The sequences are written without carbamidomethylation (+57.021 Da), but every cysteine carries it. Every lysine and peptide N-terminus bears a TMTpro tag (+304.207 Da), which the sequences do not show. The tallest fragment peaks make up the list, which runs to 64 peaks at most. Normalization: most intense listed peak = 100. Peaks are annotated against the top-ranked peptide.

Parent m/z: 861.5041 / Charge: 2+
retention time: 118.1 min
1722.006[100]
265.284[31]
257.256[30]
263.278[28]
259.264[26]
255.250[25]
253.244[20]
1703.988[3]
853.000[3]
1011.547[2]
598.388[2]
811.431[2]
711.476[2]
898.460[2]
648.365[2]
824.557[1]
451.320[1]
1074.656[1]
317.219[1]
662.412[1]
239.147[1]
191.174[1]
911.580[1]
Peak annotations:
451.320	y1 +K
598.388	y2 +F
711.476	y3 +L
824.557	y4 +I
911.580	y5 +S
1074.656	y6 +Y
648.365	b3 +TNQ
811.431	b4 +Y
898.460	b5 +S
1011.547	b6 +I
853.000	parent-NH3(2+)
1722.006	parent
Match: TNQYSILFK
Reliability: high, 90%
Error: -4.2 ppm
Cleavages seen: 6 of 8
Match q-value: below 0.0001
Order not fixed by the main ion series: T1-Q3

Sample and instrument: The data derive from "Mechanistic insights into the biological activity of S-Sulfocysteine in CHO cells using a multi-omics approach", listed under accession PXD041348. Taxonomy: Cricetulus griseus. Conditions of this sample: run type: fraction series; strain: CHO-K1 GS; material: cells; extract: tryptic peptides, high pH reversed-phase fraction; fraction: fraction 4. Cleaved with trypsin. Data acquired on timsTOF Pro.